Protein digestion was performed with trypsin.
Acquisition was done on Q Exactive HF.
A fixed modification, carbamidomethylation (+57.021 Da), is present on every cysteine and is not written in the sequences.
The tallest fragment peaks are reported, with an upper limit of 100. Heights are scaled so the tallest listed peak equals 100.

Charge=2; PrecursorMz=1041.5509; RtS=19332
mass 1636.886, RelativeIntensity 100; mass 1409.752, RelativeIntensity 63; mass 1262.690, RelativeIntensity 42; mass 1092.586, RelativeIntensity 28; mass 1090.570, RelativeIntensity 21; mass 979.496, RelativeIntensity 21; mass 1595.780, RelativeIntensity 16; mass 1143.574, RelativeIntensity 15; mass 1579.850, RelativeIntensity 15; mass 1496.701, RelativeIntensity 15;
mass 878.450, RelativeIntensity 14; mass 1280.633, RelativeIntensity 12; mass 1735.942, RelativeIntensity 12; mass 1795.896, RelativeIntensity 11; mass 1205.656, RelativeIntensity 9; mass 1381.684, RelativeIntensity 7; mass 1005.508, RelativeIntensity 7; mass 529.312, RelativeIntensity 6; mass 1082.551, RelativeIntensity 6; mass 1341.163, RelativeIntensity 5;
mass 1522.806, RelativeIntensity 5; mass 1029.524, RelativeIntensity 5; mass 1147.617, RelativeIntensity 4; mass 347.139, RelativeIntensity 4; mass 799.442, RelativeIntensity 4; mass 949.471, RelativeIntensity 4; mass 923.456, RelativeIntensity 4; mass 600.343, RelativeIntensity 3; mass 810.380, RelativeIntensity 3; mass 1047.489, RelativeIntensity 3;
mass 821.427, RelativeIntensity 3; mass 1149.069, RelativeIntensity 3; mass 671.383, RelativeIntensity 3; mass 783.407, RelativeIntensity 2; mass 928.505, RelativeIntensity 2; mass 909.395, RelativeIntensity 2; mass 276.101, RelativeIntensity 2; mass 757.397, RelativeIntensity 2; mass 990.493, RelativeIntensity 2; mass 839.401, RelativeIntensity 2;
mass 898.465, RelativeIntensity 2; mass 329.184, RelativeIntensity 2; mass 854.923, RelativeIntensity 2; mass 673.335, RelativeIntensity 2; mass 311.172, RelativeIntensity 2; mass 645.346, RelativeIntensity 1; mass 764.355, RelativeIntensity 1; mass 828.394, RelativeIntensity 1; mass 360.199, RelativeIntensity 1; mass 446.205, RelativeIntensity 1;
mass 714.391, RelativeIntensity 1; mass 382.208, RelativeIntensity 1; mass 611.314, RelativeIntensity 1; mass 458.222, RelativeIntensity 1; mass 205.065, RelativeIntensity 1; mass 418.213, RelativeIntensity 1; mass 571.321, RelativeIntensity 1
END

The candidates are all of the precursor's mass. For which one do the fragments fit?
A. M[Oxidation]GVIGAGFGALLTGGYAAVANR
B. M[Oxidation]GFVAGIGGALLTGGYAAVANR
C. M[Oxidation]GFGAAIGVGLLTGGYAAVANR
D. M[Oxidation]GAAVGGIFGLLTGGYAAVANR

D
For the b and y ions, the match counts are 8 for A, 8 for B, 9 for C and 17 for D.

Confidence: 99%
Explained peaks: 205.065 -> b2; 276.101 -> b3; 329.184 -> internal LTGG; 347.139 -> b4; 360.199 -> y3; 382.208 -> b5-CH4SO; 418.213 -> a5; 446.205 -> b5; 673.335 -> b8; 821.427 -> y8; 878.450 -> y9; 979.496 -> y10; 990.493 -> b11; 1092.586 -> y11; 1205.656 -> y12; 1262.690 -> y13; 1409.752 -> y14; 1579.850 -> y16; 1636.886 -> y17; 1735.942 -> y18